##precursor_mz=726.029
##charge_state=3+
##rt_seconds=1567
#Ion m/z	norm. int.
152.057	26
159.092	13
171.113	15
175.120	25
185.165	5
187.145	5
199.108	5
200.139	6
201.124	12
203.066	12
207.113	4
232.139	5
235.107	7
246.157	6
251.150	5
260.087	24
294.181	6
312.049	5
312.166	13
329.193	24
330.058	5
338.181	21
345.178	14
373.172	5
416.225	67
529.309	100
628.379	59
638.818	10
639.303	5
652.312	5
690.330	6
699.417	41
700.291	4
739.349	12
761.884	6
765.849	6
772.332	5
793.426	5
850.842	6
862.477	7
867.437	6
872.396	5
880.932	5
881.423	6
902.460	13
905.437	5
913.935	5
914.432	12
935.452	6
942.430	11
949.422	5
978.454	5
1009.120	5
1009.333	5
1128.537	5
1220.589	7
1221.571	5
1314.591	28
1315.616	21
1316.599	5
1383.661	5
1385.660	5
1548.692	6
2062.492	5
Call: SDGLAVLHYGDGEYAVLSPGR
Probability: 99%
Alternative assignments: none
Mods: none
Molecular formula: C96H146N26O32
Calculated monoisotopic mass: 2175.0596 Da
Bond coverage: 14 of 20
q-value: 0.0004
From protein: DUF2093 domain-containing protein (CCNA_02330, A0A0H3CA61)
Protein positions: 11-31
Species: Caulobacter vibrioides
Neutral mass: 2175.065 Da
Fragment matches: 171.113 (GL internal), 175.120 (y1), 201.124 (LS internal), 203.066 (b2), 207.113 (YA-CO internal), 232.139 (y2), 235.107 (YA internal), 251.150 (LH internal), 260.087 (b3), 312.166 (y3-NH3), 329.193 (y3), 345.178 (a4), 373.172 (b4), 416.225 (y4), 529.309 (y5), 628.379 (y6), 699.417 (y7), 765.849 (b15-H2O++), 793.426 (b8), 862.477 (y8), 880.932 (b17++), 902.460 (y17++), 1128.537 (b11), 1220.589 (y12), 1314.591 (b13), 1383.661 (y13), 1548.692 (b15)

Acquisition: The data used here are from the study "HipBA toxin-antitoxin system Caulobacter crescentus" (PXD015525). The origin of the sample is Caulobacter vibrioides NA1000. The study examines three hipBA toxin-antitoxin modules in Caulobacter crescentus and their role in antibiotic persistence and phosphorylation of aminoacyl-tRNA synthetases. These runs are an initial phosphoproteome of unstressed wild-type NA1000 in exponential growth, analysed as strong cation exchange fractions enriched for phosphopeptides. Sample conditions: strain: NA1000; material: cells; genotype: wild type; time: exponential phase; medium: PYE; extract: SCX fraction, IMAC phosphopeptide enrichment. enzyme=trypsin. Mass spectrometer Q Exactive, fragmentation HCD.